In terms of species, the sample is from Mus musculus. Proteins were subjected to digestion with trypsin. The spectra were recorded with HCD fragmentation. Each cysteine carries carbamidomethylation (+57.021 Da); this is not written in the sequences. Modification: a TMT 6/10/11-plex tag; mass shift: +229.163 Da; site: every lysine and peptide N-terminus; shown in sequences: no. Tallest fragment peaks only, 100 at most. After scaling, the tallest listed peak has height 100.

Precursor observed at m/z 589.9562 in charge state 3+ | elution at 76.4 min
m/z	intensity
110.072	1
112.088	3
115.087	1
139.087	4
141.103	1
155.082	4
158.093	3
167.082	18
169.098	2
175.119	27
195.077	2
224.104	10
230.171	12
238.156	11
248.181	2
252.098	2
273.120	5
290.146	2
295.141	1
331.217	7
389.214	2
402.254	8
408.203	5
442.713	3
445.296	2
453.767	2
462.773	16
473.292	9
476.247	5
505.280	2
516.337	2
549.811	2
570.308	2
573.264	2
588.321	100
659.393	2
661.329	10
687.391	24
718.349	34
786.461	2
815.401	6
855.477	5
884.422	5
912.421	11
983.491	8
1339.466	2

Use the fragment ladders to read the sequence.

Precursor m/z 589.9562, charge 3+, neutral mass 1766.847 Da.

y series read C-terminus first; origin at water plus a proton (19.018):
y1 175.119: +156.101 = R
y2 290.146: +115.027 = D
y3 389.214: +99.068 = V
y4 476.247: +87.033 = S
y6 661.329: +185.082 = possibly A + N, or G + Q
y7 718.349: +57.020 = G
y8 815.401: +97.052 = P
The whole peptide (MH+) lies 952.45 above the last y ion, matching an unresolved gap

b ions in order from the N-terminus, measured from a proton (1.007):
b1 331.217: +330.210 = T with the terminal +229.16
b2 402.254: +71.037 = A
b3 473.292: +71.038 = A
b4 588.321: +115.029 = D
b5 687.391: +99.070 = V
b6 786.461: +99.070 = V

Given the precursor mass, the b ion at 786.461 and the y ion at 815.401 break bonds that are 167.00 apart: S(+79.97)

From these steps alone: TAADVVS(+79.97)PG<gap 185.082>SVDR.

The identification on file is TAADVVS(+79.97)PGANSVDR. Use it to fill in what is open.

The gap of 185.082 is AN, calculated 185.080.
Peptide mass: 1766.840 Da (calculated).

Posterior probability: 0.99
Fragment ions:
ion	m/z
b4	588.32
y7	718.35
y1	175.12
b5	687.39
whole tag	230.17
y6	661.33
b3	473.29
b2	402.25
y10-H3PO4	983.49
b1	331.22
y8	815.40
y8²⁺	408.20
b7-H3PO4	855.48
y9-H3PO4	884.42
y2-NH3	273.12
y4	476.25
PG internal	155.08
y1-NH3	158.09
y9-H3PO4²⁺	442.71
Imm-R-NH3	112.09
a5	659.39
y5-NH3	573.26
b6	786.46
a3	445.30
y2	290.15
y3	389.21
b4-H2O	570.31